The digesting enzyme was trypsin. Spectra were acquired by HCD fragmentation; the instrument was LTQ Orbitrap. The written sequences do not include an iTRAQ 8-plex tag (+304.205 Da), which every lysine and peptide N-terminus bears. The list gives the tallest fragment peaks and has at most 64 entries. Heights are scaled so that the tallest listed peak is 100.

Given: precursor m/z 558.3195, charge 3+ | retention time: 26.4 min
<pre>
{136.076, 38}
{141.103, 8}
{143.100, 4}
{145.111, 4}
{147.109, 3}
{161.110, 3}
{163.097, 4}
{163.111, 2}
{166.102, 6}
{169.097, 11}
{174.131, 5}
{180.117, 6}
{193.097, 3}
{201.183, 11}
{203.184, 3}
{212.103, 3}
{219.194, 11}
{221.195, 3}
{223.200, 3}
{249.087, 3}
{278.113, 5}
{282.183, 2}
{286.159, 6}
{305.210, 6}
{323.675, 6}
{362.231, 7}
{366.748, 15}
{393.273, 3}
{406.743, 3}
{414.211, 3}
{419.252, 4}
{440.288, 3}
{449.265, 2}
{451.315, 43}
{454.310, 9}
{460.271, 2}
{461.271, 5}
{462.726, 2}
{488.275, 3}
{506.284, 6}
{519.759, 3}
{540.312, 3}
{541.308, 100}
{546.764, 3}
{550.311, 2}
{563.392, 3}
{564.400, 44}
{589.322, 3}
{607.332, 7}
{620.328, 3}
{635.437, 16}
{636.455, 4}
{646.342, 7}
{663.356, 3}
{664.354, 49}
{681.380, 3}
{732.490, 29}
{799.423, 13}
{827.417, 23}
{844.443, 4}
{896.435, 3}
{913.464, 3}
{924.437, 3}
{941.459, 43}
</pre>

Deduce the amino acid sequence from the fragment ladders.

At charge 3+, a precursor m/z of 558.3195 gives a neutral mass of 1671.937 Da.

y ladder, starting at 19.018 for water plus a proton, read from the C-terminus:
y1 451.315: +432.297 = K(+304.21)
y2 564.400: +113.085 = L/I
y3 635.437: +71.037 = A
y4 732.490: +97.053 = P
Delta (MH+ - last y): 940.45 = a stretch of undetermined residues

The b-ion series, read from the N-terminus, with a start of 1.007 (one proton):
b1 362.231: +361.224 = G with the terminal +304.21
b2 419.252: +57.021 = G
b3 506.284: +87.032 = S
b4 607.332: +101.048 = T
b5 664.354: +57.022 = G
b6 827.417: +163.063 = Y
b7 941.459: +114.042 = N

Peptide match GGSTGYNPALK; calc. mass 1671.941 Da. Telling L from I takes more than these masses.

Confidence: 0.99
Peak annotations: 136.076 (Imm-Y), 141.103 (internal-PA-CO), 169.097 (internal-PA), 212.103 (internal-NP), 278.113 (internal-YN), 305.210 (whole tag), 362.231 (b1), 366.748 (y4^2), 419.252 (b2), 451.315 (y1), 488.275 (b3-H2O), 506.284 (b3), 564.400 (y2), 589.322 (b4-H2O), 607.332 (b4), 635.437 (y3), 646.342 (b5-H2O), 664.354 (b5), 732.490 (y4), 799.423 (a6), 827.417 (b6), 913.464 (a7), 924.437 (b7-NH3), 941.459 (b7)